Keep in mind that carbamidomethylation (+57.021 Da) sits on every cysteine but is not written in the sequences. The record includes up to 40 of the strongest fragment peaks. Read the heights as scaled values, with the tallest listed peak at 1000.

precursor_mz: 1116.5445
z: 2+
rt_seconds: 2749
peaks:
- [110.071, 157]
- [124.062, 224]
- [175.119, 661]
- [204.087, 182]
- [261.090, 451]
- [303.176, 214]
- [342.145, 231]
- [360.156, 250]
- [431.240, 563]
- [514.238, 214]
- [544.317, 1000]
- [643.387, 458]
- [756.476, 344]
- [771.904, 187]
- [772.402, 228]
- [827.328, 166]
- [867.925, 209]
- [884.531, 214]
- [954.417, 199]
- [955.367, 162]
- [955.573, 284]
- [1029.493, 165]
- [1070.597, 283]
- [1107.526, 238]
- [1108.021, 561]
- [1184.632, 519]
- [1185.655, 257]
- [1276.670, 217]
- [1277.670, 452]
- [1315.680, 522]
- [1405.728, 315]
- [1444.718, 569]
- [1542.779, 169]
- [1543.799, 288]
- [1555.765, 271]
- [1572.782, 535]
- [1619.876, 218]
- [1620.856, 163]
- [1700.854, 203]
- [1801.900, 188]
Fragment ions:
m/z 175.12: y_1
m/z 303.18: y_2
m/z 431.24: y_3
m/z 544.32: y_4
m/z 643.39: y_5
m/z 756.48: y_6
m/z 884.53: y_7
m/z 955.57: y_8
m/z 1070.60: y_9
m/z 1184.63: y_10
m/z 1315.68: y_11
m/z 1444.72: y_12
m/z 1572.78: y_13
m/z 1700.85: y_14
m/z 1801.90: y_15
m/z 261.09: b_2
m/z 360.16: b_3
m/z 1555.77: y_13-NH3
m/z 342.15: b_3-H2O
m/z 514.24: b_5-H2O
m/z 1107.53: precursor-H2O++
m/z 1108.02: precursor-NH3++
Candidate sequences:
  EMVATQQEMNDAQLVLQQR, 0.99
Modifications: none | Molecular formula: C91H154N28O33S2 | Calculated monoisotopic mass: 2231.0675 Da | Error: +3.1 ppm | Explained intensity: 69% | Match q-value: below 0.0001 | From protein: NADH dehydrogenase [ubiquinone] 1 beta subcomplex subunit 7 (NDUFB7, Q02368) | Residues the ladder does not order: E1-M2

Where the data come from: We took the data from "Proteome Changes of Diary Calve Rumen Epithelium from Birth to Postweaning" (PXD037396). Organism: Bos taurus. Conditions of this sample: strain: Holstein; material: rumen epithelium. Proteins were proteolysed with trypsin. The mass spectrometer used was Q Exactive HF, with HCD as the fragmentation method.